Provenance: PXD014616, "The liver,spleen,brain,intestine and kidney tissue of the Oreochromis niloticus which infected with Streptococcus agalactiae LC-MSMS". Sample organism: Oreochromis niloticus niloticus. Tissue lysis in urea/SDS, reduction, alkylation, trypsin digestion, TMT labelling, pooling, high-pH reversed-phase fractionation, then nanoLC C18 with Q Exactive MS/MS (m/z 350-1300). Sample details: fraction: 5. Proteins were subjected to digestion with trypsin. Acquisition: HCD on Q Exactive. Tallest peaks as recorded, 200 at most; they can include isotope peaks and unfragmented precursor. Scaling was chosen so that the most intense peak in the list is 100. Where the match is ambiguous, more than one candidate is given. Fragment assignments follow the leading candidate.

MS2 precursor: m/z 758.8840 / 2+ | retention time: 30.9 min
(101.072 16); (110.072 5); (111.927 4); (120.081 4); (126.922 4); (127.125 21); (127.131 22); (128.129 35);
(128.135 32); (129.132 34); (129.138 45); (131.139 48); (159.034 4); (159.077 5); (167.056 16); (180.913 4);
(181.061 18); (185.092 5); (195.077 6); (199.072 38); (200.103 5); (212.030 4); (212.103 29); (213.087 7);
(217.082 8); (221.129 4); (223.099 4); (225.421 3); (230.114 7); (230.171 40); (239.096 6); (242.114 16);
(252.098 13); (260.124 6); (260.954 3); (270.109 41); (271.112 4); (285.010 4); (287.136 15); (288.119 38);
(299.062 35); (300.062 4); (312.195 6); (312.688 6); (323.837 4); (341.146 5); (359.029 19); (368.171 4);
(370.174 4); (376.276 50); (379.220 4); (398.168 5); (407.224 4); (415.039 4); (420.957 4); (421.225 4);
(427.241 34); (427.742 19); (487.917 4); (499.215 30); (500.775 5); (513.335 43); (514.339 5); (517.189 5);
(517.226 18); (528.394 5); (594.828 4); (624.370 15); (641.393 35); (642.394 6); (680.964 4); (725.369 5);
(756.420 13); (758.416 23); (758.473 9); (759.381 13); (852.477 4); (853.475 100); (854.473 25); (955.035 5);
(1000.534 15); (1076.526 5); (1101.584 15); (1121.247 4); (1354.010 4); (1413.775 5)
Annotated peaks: Q immonium 101.072, H immonium 110.072, F immonium 120.081, reporter 127.125, reporter 127.131, reporter 128.129, reporter 128.135, reporter 129.132, reporter 129.138, reporter 131.139, internal-SA 159.077, internal-PD-CO 185.092, b2-H2O 199.072, internal-AQ 200.103, internal-QT-H2O 212.103, internal-PD 213.087, b2 217.082, internal-QT 230.114, intact tag 230.171, a3 260.124, b3-H2O 270.109, b3-H2O isotope 271.112, internal-SAQ 287.136, b3 288.119, internal-PDQ 341.146, y1 376.276, b4-H2O 398.168, y5++ 427.241, y5++ isotope 427.742, b5-H2O 499.215, y6++ 500.775, y2 513.335, y2 isotope 514.339, b5 517.226, y3-NH3 624.370, y3 641.393, y3 isotope 642.394, y4 756.420, y5 853.475, y5 isotope 854.473, y6 1000.534, y7 1101.584
Candidates, best first: {"[+42.0106]-SSAQTFPDQHK[+229.1629]": "firm"}
Modified residues: acetylation on the N-terminus and a TMT 6/10/11-plex tag on K11 | Elemental formula: C63[13C]4H102N17[15N]O22 | Calculated monoisotopic mass: 1515.7521 Da | Precursor error: +0.9 ppm | Explained intensity: 75% | Cleavages seen: 9 of 10 | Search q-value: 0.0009 | Source protein: Transmembrane protein 43 (TMEM43, A0A669E366) | Position in protein: 2-12 | Residues the ladder does not order: S1-S2